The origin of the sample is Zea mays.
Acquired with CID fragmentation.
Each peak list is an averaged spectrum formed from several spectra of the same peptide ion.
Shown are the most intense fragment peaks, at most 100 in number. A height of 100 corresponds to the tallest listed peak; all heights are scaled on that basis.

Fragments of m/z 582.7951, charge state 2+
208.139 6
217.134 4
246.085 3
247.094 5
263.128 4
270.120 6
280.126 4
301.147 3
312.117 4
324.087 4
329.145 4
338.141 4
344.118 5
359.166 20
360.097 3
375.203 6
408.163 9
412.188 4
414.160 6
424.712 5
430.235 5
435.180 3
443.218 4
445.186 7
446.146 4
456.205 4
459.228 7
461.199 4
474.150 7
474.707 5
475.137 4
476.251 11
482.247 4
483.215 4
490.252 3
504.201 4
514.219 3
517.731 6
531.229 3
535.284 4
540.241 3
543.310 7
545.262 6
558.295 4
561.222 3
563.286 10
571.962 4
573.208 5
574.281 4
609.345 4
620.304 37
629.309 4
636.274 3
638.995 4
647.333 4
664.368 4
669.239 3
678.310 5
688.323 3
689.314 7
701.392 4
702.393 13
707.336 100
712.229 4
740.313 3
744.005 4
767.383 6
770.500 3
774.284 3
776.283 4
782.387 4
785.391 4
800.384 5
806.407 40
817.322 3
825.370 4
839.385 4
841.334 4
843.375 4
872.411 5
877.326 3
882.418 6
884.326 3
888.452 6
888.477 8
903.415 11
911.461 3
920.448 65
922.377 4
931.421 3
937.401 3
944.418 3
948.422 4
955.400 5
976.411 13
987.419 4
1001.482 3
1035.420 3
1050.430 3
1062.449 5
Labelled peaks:
476.25 → y4+
563.29 → y5+ +S
620.30 → y6+ +G
707.34 → y7+ +S
806.41 → y8+ +V
920.45 → y9+ +N
359.17 → b3+ +LMN
545.26 → b5+ +VS
689.31 → b7+ +GS
843.38 → b9+ +PG
459.23 → y4-NH3+
903.42 → y9-NH3+
517.73 → y10-NH3++
825.37 → b9-H2O+
217.13 → a2+
574.28 → prec-NH3++
246.09 → int MN
301.15 → int NVS
329.15 → int SGSP
Putative IDs: {"LMNVSGSPGFR": "very strong, 99%"}
Mods: none; Elemental formula: C50H81N15O15S; Calculated mass: 1163.5757 Da; Matched intensity: 49%; Order not shown by the fragments: L1-M2, P8-G9, F10-R11